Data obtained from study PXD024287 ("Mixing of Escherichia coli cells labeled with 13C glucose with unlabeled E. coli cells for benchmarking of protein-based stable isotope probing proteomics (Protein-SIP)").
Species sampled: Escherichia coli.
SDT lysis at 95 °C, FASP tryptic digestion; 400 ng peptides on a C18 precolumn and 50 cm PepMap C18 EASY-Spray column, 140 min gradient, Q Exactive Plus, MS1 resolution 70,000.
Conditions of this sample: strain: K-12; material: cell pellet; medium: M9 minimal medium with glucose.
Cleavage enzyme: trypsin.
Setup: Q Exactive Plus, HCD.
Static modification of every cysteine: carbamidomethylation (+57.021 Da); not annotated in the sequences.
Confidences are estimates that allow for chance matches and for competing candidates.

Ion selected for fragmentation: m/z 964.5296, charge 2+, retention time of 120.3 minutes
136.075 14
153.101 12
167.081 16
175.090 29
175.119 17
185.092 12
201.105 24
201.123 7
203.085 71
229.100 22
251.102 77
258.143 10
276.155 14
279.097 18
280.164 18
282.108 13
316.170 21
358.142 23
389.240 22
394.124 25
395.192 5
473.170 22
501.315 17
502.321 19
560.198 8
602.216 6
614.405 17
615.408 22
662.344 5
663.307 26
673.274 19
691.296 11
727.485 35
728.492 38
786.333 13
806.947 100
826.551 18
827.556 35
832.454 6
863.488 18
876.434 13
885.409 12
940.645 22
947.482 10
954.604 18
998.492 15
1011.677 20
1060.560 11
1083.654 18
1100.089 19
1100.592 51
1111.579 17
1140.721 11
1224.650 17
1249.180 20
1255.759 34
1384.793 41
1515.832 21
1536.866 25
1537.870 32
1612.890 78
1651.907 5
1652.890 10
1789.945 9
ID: MALPMEDEALVLLLIEK 0.99
Mass error: +1.9 ppm
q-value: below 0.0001
Measured neutral mass: 1927.045 Da
Assignments: 806.947 = y14^2; 1612.890 = y14; 203.085 = b2; 1384.793 = y12; 728.492 = y6; 827.556 = y7; 1255.759 = y11; 175.090 = a2; 201.105 = PM-CO internal; 358.142 = PME internal; 389.240 = y3; 229.100 = PM internal; 615.408 = y5; 940.645 = y8; 473.170 = PMED internal; 1515.832 = y13; 316.170 = b3; 1011.677 = y9; 502.321 = y4; 863.488 = y15^2; 276.155 = y2; 1140.721 = y10; 1652.890 = b15; 258.143 = y2-H2O; 602.216 = PMEDE internal